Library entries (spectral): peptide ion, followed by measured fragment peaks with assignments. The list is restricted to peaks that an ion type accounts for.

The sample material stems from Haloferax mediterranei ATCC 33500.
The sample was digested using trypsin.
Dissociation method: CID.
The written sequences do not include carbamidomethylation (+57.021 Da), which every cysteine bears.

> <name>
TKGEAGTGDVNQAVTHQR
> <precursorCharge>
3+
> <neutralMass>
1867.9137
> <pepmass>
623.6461
{84.043, 28} [imm E-H2O] {101.072, 11} [imm Q] {230.147, 52} [b2] {244.134, 16} [b5 2+] {303.172, 15} [y2] {356.199, 16} [y6 2+]
{477.248, 14} [y8 2+] {541.278, 36} [y4] {606.778, 14} [b13-NH3 2+] {640.353, 21} [y5] {691.841, 17} [y13 2+] {711.380, 12} [y6]
{727.352, 27} [y14 2+] {791.872, 10} [y15 2+] {811.388, 9} [y16-H2O 2+] {811.892, 20} [y16-NH3 2+] {817.374, 33} [b9] {820.391, 100} [y16 2+]
{839.445, 15} [y7] {847.908, 13} [b17 2+] {916.429, 25} [b10] {1140.520, 9} [b12-H2O]
Match probability: 0.99

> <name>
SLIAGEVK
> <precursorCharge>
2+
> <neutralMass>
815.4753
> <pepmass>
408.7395
{84.079, 17} [imm K-NH3] {86.096, 48} [imm L/I] {87.100, 8} [imm L/I M+1] {129.101, 11} [y1-H2O] {130.084, 6} [y1-NH3] {147.111, 6} [y1]
{173.128, 100} [a2] {201.123, 90} [b2] {308.686, 11} [y6 2+] {314.206, 16} [b3] {357.176, 6} [internal AGEV] {432.240, 20} [y4]
{503.279, 42} [y5] {616.369, 73} [y6] {652.368, 52} [b7-H2O]
Match probability: 0.90

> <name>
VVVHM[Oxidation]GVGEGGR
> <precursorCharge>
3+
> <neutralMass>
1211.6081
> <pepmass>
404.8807
{72.080, 100} [imm V] {110.073, 11} [imm H] {112.086, 6} [imm R-NH3] {171.147, 50} [a2] {175.119, 8} [y1] {199.144, 22} [b2]
{215.112, 3} [y2-NH3] {289.159, 24} [y3] {320.164, 8} [b6 2+] {369.705, 5} [b7 2+] {418.198, 3} [y4] {449.195, 6} [y9-H2O 2+]
{458.213, 18} [y9 2+] {462.738, 6} [b9 2+] {475.228, 30} [y5] {475.740, 9} [y10-CH4SO 2+] {498.736, 3} [y10-H2O 2+] {507.742, 27} [y10 2+]
{557.278, 13} [y11 2+] {631.315, 7} [y7] {639.327, 4} [b6] {714.352, 5} [y8-CH4SO] {778.352, 8} [y8]
Match probability: 0.99

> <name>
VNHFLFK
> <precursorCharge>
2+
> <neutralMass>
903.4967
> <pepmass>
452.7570
{72.079, 100} [imm V] {84.081, 51} [imm K-NH3] {86.095, 93} [imm L/I] {101.107, 11} [imm K] {110.072, 11} [imm H] {120.079, 19} [imm F]
{129.101, 75} [y1-H2O] {130.084, 23} [y1-NH3] {147.112, 75} [y1] {214.115, 14} [b2] {294.176, 21} [y2] {337.693, 22} [y5-NH3 2+]
{346.196, 19} [y5 2+] {351.177, 30} [b3] {403.225, 62} [y6 2+] {407.271, 11} [y3] {443.747, 39} [parent-H2O 2+] {444.240, 60} [parent-NH3 2+]
{498.240, 13} [b4] {554.337, 15} [y4] {691.394, 40} [y5] {758.407, 10} [b6] {805.430, 18} [y6]
Match probability: 0.99